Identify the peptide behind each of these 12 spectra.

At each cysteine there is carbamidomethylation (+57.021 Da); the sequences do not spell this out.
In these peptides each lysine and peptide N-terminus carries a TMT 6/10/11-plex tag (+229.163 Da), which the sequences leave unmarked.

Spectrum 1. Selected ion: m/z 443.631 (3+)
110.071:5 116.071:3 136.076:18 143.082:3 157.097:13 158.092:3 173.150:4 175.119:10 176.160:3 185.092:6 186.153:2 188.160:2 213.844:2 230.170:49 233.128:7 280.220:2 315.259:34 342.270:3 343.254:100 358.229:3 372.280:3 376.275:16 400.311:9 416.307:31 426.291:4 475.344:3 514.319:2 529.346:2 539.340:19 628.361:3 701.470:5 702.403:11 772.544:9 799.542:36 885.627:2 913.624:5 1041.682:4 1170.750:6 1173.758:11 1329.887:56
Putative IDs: {"KNVLQLR": "90%"}
Modifications: only the fixed ones
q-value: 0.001
Marked peaks: [(175.119, "y1"), (529.346, "y4"), (701.470, "b2"), (913.624, "b4"), (1041.682, "b5"), (158.092, "y1-NH3"), (772.544, "a3"), (885.627, "a4"), (230.170, "intact tag")]

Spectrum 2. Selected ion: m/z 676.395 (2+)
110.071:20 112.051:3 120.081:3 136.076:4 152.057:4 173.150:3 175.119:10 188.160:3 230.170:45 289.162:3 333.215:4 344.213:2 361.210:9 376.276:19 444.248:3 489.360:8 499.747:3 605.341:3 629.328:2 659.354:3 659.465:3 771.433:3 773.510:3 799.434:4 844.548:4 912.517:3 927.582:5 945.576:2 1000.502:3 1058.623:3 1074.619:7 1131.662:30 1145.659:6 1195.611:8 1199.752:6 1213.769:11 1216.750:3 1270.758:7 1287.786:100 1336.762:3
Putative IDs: {"MM[Oxidation]ANGILK": "85%", "anything else": "15%"}
Modifications: oxidation on M2
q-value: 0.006
Marked peaks: [(376.276, "y1"), (489.360, "y2"), (659.465, "y4"), (773.510, "y5"), (844.548, "y6"), (361.210, "b1"), (927.582, "y7-CH4SO"), (444.248, "b2-CH4SO"), (629.328, "b4-CH4SO"), (799.434, "b6-CH4SO"), (912.517, "b7-CH4SO"), (333.215, "a1"), (230.170, "intact tag")]

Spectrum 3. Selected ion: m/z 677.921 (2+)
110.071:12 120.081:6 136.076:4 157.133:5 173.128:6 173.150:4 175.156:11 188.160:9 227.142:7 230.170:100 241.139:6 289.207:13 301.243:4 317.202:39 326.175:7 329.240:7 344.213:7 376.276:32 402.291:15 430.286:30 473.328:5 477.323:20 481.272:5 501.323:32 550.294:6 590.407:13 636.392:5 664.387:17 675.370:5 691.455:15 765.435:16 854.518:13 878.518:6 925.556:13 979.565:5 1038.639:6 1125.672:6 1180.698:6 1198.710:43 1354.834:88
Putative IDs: {"SIAYTLTK": "99%"}
Modifications: only the fixed ones
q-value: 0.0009
Marked peaks: [(376.276, "y1"), (477.323, "y2"), (590.407, "y3"), (691.455, "y4"), (854.518, "y5"), (925.556, "y6"), (1038.639, "y7"), (317.202, "b1"), (430.286, "b2"), (501.323, "b3"), (664.387, "b4"), (765.435, "b5"), (878.518, "b6"), (979.565, "b7"), (289.207, "a1"), (402.291, "a2"), (473.328, "a3"), (636.392, "a4"), (1354.834, "prec"), (136.076, "immonium Y"), (230.170, "intact tag")]

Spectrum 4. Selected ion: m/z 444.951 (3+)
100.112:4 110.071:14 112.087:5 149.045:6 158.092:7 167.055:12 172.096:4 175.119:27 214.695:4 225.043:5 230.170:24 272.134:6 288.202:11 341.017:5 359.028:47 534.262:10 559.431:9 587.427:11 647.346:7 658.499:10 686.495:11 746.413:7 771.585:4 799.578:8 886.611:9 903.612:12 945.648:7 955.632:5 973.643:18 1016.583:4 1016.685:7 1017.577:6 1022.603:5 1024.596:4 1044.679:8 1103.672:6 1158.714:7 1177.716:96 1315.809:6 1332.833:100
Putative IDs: {"KVISSANR": "99%"}
Modifications: only the fixed ones
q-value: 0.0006
Marked peaks: [(175.119, "y1"), (534.262, "y5"), (647.346, "y6"), (746.413, "y7"), (587.427, "b1"), (686.495, "b2"), (799.578, "b3"), (886.611, "b4"), (973.643, "b5"), (1044.679, "b6"), (1158.714, "b7"), (158.092, "y1-NH3"), (272.134, "y2-NH3"), (955.632, "b5-H2O"), (559.431, "a1"), (658.499, "a2"), (771.585, "a3"), (945.648, "a5"), (1016.685, "a6"), (1332.833, "prec"), (112.087, "immonium R-NH3"), (230.170, "intact tag")]

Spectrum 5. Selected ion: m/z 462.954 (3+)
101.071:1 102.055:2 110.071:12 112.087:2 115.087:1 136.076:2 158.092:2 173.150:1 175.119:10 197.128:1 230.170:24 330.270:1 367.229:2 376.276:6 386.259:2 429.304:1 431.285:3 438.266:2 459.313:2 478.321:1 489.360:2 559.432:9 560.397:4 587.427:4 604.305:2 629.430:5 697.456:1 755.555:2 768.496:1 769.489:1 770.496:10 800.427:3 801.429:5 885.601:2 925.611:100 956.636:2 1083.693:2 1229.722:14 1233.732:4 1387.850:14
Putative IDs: {"KPVTAQER": "90%"}
Modifications: only the fixed ones
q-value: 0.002
Marked peaks: [(175.119, "y1"), (604.305, "y5"), (800.427, "y7"), (587.427, "b1"), (478.321, "b5²⁺"), (1083.693, "b6"), (158.092, "y1-NH3"), (559.432, "a1"), (755.555, "a3"), (101.071, "immonium Q"), (102.055, "immonium E"), (112.087, "immonium R-NH3"), (230.170, "intact tag")]

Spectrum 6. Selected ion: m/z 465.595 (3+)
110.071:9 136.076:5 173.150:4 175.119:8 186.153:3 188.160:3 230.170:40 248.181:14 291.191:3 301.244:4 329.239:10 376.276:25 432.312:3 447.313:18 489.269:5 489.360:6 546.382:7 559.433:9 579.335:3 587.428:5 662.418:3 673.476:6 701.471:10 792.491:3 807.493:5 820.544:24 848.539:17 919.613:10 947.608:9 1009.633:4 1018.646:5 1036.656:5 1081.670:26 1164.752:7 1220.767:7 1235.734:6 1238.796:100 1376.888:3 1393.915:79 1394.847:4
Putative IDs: {"VCSTNDLK": "90%"}
Modifications: only the fixed ones
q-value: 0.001
Marked peaks: [(376.276, "y1"), (489.360, "y2"), (329.239, "b1"), (489.269, "b2"), (301.244, "a1"), (230.170, "intact tag")]

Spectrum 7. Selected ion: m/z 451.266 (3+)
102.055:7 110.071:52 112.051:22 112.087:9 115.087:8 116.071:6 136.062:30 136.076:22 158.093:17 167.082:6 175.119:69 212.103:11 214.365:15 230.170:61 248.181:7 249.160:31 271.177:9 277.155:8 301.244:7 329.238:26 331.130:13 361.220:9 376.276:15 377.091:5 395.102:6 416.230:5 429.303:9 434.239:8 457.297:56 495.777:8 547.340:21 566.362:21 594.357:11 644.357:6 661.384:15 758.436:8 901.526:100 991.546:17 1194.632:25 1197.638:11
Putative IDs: {"VQHPNGNK": "99%"}
Modifications: only the fixed ones
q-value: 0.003
Marked peaks: [(376.276, "y1"), (547.340, "y3"), (661.384, "y4"), (758.436, "y5"), (329.238, "b1"), (457.297, "b2"), (594.357, "b3"), (644.357, "y4-NH3"), (301.244, "a1"), (429.303, "a2"), (566.362, "a3"), (110.071, "immonium H"), (230.170, "intact tag")]

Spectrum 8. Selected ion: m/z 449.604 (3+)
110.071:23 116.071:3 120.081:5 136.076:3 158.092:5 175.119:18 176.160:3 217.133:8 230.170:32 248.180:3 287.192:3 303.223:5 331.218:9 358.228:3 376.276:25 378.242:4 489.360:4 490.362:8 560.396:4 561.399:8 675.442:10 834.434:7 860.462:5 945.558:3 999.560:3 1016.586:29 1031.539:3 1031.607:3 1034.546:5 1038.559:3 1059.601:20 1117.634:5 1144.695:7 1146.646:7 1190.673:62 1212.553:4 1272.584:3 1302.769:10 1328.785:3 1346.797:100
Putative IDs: {"TPCKGGIR": "98%"}
Modifications: only the fixed ones
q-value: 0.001
Marked peaks: [(175.119, "y1"), (1016.586, "y7"), (331.218, "b1"), (945.558, "b4"), (1059.601, "b6"), (158.092, "y1-NH3"), (999.560, "y7-NH3"), (303.223, "a1"), (1031.607, "a6"), (1346.797, "prec"), (230.170, "intact tag")]

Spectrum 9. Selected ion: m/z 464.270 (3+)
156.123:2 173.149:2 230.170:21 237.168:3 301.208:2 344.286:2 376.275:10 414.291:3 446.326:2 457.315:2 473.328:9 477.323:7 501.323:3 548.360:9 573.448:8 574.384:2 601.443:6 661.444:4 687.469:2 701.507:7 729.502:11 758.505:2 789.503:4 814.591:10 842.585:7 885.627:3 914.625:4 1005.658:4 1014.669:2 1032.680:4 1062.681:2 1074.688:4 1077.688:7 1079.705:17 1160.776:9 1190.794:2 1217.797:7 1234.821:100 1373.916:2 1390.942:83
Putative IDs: {"ALSTNSDPK": "90%"}
Modifications: only the fixed ones
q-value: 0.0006
Marked peaks: [(376.275, "y1"), (473.328, "y2"), (237.168, "y2²⁺"), (301.208, "b1"), (414.291, "b2"), (501.323, "b3"), (230.170, "intact tag")]

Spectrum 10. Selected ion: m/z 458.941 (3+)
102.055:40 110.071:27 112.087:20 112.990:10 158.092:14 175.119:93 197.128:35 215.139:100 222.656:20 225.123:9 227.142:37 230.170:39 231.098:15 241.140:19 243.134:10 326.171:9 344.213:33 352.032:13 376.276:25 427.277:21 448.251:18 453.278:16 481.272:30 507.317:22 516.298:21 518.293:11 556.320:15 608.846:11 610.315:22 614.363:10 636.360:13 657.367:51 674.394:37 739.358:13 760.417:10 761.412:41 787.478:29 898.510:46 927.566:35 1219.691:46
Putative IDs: {"KQPDVSSR": "90%"}
Modifications: only the fixed ones
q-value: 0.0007
Marked peaks: [(175.119, "y1"), (448.251, "y4"), (927.566, "b4"), (158.092, "y1-NH3"), (112.087, "immonium R-NH3"), (230.170, "intact tag")]

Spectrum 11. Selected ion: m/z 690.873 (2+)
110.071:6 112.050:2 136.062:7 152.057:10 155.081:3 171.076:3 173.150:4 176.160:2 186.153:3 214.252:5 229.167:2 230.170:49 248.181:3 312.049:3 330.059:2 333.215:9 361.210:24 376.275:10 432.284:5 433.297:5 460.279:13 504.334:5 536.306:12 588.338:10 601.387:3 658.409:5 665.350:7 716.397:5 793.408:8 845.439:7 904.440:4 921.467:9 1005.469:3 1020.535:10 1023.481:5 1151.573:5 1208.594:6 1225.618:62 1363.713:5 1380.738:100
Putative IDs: {"MVQQECK": "99%"}
Modifications: only the fixed ones
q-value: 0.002
Marked peaks: [(376.275, "y1"), (536.306, "y2"), (665.350, "y3"), (793.408, "y4"), (921.467, "y5"), (1020.535, "y6"), (361.210, "b1"), (460.279, "b2"), (588.338, "b3"), (716.397, "b4"), (845.439, "b5"), (1005.469, "b6"), (904.440, "y5-NH3"), (333.215, "a1"), (432.284, "a2"), (1380.738, "prec"), (230.170, "intact tag")]

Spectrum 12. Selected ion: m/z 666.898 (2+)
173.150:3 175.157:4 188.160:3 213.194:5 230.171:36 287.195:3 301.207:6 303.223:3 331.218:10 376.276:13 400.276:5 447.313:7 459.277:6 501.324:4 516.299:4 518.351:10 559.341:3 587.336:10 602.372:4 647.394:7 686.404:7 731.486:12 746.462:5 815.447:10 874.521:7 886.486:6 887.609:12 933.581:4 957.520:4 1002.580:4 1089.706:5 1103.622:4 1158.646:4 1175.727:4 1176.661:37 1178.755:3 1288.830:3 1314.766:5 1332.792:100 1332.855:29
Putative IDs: {"TQGAVEAAK": "99%"}
Modifications: only the fixed ones
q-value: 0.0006
Marked peaks: [(376.276, "y1"), (447.313, "y2"), (518.351, "y3"), (647.394, "y4"), (746.462, "y5"), (874.521, "y7"), (1002.580, "y8"), (331.218, "b1"), (459.277, "b2"), (516.299, "b3"), (587.336, "b4"), (686.404, "b5"), (815.447, "b6"), (886.486, "b7"), (957.520, "b8"), (501.324, "y3-NH3"), (303.223, "a1"), (559.341, "a4"), (1332.792, "prec"), (230.171, "intact tag")]

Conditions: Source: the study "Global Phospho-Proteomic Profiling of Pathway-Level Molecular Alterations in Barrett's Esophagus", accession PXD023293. Species sampled: Homo sapiens. Digested with trypsin. Spectrometer: Q Exactive HF-X. Charge deconvolution was applied to those fragments whose charge was readable.